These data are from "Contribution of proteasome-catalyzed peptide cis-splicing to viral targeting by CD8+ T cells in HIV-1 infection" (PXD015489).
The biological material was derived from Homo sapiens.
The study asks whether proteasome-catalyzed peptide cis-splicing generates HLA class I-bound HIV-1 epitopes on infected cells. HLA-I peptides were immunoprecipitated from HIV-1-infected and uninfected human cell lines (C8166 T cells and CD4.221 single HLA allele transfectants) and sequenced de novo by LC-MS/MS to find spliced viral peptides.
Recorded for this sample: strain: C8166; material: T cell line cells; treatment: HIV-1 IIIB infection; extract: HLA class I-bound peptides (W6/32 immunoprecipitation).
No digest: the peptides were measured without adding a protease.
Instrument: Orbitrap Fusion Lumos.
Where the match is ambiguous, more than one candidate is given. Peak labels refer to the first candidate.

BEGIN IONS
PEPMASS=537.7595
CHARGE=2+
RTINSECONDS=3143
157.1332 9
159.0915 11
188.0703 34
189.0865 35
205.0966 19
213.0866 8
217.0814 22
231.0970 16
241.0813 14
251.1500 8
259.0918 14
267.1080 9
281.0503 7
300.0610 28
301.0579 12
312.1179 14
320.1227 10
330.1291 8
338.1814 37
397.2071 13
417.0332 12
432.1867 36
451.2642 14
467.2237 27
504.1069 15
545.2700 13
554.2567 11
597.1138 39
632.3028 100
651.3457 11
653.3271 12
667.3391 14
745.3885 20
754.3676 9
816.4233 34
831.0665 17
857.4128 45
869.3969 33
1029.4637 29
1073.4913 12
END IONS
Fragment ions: 432.1867 -> y3 +HEF, 545.2700 -> y4 +L, 632.3028 -> y5 +S, 745.3885 -> y6 +I, 816.4233 -> y7 +A, 259.0918 -> b2 +EE, 330.1291 -> b3 +A, 241.0813 -> b2-H2O, 312.1179 -> b3-H2O, 231.0970 -> a2, 338.1814 -> int. SLH, 451.2642 -> int. ISLH, 467.2237 -> int. SLHE
Candidate: EEAISLHEF, probability 0.99
Modified residues: none; Molecular formula: C48H71N11O17; Calculated mass: 1073.5029 Da; Matched intensity: 42%; Backbone bonds with an ion: 5 of 8; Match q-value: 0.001; From protein: BLOC-3 complex member HPS4 (HPS4, Q9NQG7); Protein positions: 253-261; Measured neutral mass: 1073.504 Da